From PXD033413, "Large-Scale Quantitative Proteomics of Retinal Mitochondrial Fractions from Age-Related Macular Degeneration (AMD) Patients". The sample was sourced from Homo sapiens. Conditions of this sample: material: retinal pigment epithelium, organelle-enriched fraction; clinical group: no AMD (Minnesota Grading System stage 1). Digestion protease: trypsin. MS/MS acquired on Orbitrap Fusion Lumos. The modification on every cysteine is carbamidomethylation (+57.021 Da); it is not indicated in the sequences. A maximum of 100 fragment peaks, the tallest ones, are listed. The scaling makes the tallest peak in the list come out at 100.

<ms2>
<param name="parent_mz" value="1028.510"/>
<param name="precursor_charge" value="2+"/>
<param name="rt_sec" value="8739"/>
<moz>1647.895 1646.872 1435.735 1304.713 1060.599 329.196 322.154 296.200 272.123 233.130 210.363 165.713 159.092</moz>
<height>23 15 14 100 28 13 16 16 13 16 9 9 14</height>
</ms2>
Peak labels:
imm. W 159.092
internal AEA 272.123
a2 322.154
y3 329.196
y9 1060.599
y11 1304.713
y12 1435.735
Candidate sequences:
  WYAEAMPFPLNFFLPGR, probability 0.90
Molecular formula: C102H138N22O22S; Monoisotopic mass: 2055.0077 Da; Explained intensity: 69%; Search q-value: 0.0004; Protein: Metaxin-1 (MTX1, Q13505); Species: Homo sapiens